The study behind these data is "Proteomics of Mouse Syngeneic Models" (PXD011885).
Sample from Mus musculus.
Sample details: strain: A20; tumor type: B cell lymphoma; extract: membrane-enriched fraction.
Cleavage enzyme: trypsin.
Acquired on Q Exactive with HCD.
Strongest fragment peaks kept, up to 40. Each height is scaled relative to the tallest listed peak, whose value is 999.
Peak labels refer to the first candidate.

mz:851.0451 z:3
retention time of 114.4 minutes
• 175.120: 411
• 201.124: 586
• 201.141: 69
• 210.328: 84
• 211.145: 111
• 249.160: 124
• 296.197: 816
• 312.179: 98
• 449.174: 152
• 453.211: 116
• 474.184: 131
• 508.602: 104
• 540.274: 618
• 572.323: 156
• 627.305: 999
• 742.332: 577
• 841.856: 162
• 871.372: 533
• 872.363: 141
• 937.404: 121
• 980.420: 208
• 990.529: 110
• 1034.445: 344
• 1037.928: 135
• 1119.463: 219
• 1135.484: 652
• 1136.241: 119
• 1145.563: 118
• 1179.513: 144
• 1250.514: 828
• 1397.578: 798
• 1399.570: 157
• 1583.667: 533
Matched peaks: 175.12 (y_1), 312.18 (y_2), 540.27 (y_4), 627.31 (y_5), 742.33 (y_6), 871.37 (y_7), 1034.45 (y_8), 1135.48 (y_9), 1250.51 (y_10), 1397.58 (y_11), 1583.67 (y_12), 980.42 (y_16 2+), 1037.93 (y_17 2+), 1119.46 (y_18 2+), 201.12 (b_2), 296.20 (b_3-H2O)
Leading candidate: LSIYDSTSTWFDTYEDSPMHR
Match confidence: very strong
Molecular formula: C113H159N27O39S; Mass error: +4.9 ppm; Intensity explained: 80%; Cleavages seen: 15 of 20; Protein: DNA (cytosine-5)-methyltransferase 1 (Dnmt1, P13864); Residues: 392-412; Species: Mus musculus